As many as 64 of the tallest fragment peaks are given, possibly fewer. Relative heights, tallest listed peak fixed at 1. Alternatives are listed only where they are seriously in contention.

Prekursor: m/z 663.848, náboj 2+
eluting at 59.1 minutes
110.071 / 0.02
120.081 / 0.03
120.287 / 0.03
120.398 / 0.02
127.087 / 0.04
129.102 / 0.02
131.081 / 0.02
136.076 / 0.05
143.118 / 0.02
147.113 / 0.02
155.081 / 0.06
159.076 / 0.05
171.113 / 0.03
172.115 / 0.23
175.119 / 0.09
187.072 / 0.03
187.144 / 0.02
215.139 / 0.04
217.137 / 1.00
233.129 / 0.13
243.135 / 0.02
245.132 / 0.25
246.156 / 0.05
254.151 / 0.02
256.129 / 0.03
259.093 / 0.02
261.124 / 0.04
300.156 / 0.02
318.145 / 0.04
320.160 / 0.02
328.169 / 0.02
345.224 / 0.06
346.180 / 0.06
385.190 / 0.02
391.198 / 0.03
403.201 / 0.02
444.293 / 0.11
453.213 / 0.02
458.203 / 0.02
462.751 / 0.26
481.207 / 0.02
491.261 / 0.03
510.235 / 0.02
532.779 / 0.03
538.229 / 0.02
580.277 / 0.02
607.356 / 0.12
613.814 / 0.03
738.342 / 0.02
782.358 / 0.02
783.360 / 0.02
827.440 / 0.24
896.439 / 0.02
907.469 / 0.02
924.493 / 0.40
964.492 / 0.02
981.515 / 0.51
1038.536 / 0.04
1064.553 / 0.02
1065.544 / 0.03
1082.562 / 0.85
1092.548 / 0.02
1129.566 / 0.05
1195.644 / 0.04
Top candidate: MITGPYGYVVAR - confident
Explained intensity: 86%
Cleavages seen: 10 of 11
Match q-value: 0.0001
Protein match: Diaminopimelate decarboxylase (lysA, A0A857DGJ6)
Residues: 276-287
Stretches of unproven order: Y6-G7
Identified fragments:
110.071 / 0.02 unknown
120.081 / 0.03 unknown
120.287 / 0.03 unknown
120.398 / 0.02 unknown
127.087 / 0.04 int. GP-CO
129.102 / 0.02 unknown
131.081 / 0.02 int. TG-CO
136.076 / 0.05 Y immonium
143.118 / 0.02 int. VA-CO
147.113 / 0.02 unknown
155.081 / 0.06 int. GP
159.076 / 0.05 int. TG
171.113 / 0.03 int. VA
172.115 / 0.23 unknown
175.119 / 0.09 y1
187.072 / 0.03 unknown
187.144 / 0.02 int. IT-CO
215.139 / 0.04 int. IT
217.137 / 1.00 a2
233.129 / 0.13 int. PY-CO
243.135 / 0.02 unknown
245.132 / 0.25 b2
246.156 / 0.05 y2
254.151 / 0.02 unknown
256.129 / 0.03 int. TGP
259.093 / 0.02 unknown
261.124 / 0.04 int. PY
300.156 / 0.02 unknown
318.145 / 0.04 int. GPY
320.160 / 0.02 int. GYV
328.169 / 0.02 b3-H2O
345.224 / 0.06 y3
346.180 / 0.06 b3
385.190 / 0.02 b4-H2O
391.198 / 0.03 unknown
403.201 / 0.02 b4
444.293 / 0.11 y4
453.213 / 0.02 unknown
458.203 / 0.02 unknown
462.751 / 0.26 y8^2+
481.207 / 0.02 int. PYGY
491.261 / 0.03 y9^2+
510.235 / 0.02 unknown
532.779 / 0.03 y10-H2O^2+
538.229 / 0.02 unknown
580.277 / 0.02 int. PYGYV
607.356 / 0.12 y5
613.814 / 0.03 unknown
738.342 / 0.02 unknown
782.358 / 0.02 unknown
783.360 / 0.02 unknown
827.440 / 0.24 y7
896.439 / 0.02 unknown
907.469 / 0.02 y8-NH3
924.493 / 0.40 y8
964.492 / 0.02 y9-NH3
981.515 / 0.51 y9
1038.536 / 0.04 unknown
1064.553 / 0.02 y10-H2O
1065.544 / 0.03 y10-NH3
1082.562 / 0.85 y10
1092.548 / 0.02 unknown
1129.566 / 0.05 unknown
1195.644 / 0.04 y11

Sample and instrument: Species: Dehalobacter restrictus. enzyme=trypsin. Instrument and fragmentation method: Orbitrap Exploris 480, HCD.